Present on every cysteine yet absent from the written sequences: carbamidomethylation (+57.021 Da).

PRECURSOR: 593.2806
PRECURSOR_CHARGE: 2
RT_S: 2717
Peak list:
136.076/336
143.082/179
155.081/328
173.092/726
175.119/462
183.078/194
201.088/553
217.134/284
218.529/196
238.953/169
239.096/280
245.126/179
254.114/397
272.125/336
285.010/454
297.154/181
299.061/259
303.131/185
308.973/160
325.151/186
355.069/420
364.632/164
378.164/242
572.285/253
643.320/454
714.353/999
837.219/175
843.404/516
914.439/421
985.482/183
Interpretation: EAAAEAAYYAR
Est. probability: 0.99
Close rivals: none found
Modifications: none
Precursor error: +0.4 ppm
Intensity explained: 63%
Bonds covered: 7 of 10
Species: Aspergillus fumigatus
Measured neutral mass: 1184.547 Da
Residues the ladder does not order: E1-A2, Y8-A10
Matched peaks:
136.076 imm(Y)
143.082 AA internal
173.092 a(2)
175.119 y(1)
183.078 b(2)-18
201.088 b(2)
254.114 b(3)-18
272.125 b(3)
325.151 b(4)-18
572.285 y(4)
643.320 y(5)
714.353 y(6)
843.404 y(7)
914.439 y(8)
985.482 y(9)

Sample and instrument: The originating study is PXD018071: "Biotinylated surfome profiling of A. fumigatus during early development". Organism: Aspergillus fumigatus CEA10. Sample details: strain: CEA10; extract: SDS buffer extract. Proteins were proteolysed with trypsin. Spectrometer: Q Exactive HF.